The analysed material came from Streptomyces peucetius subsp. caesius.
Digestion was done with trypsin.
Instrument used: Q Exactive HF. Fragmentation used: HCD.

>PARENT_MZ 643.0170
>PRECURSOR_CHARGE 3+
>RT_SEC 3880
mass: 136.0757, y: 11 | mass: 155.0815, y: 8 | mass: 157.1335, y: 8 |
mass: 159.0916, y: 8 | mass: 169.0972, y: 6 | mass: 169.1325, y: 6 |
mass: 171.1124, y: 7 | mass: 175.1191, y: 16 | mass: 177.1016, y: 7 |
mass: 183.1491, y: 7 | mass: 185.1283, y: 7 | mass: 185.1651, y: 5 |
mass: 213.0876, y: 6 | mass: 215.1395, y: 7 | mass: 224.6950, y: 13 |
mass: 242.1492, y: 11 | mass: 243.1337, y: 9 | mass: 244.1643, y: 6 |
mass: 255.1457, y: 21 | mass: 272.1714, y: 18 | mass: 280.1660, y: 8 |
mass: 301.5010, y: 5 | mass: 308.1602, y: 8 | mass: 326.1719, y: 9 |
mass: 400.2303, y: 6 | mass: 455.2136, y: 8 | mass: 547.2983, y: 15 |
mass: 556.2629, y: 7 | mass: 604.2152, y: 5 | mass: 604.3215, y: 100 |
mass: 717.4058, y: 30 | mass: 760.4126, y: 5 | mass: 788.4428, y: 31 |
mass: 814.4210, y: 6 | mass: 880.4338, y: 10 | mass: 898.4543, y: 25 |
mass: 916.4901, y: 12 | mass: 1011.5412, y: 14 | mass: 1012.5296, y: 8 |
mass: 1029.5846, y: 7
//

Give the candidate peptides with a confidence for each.
[Gln->pyro-Glu]-QTLETDKVLQAIGFQPR
ID confidence: confident

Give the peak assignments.
157.1335 int AI-CO; 171.1124 int IG; 175.1191 y1; 185.1283 int AI; 213.0876 b2; 215.1395 int TL; 242.1492 int LQ; 243.1337 int LE; 255.1457 y2-NH3; 272.1714 y2; 308.1602 b3-H2O; 326.1719 b3; 400.2303 y3; 455.2136 b4; 547.2983 y4; 556.2629 b5; 604.3215 y5; 717.4058 y6; 788.4428 y7; 898.4543 b8; 1011.5412 b9; 1029.5846 y9

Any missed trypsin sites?
The count is 1, after K7.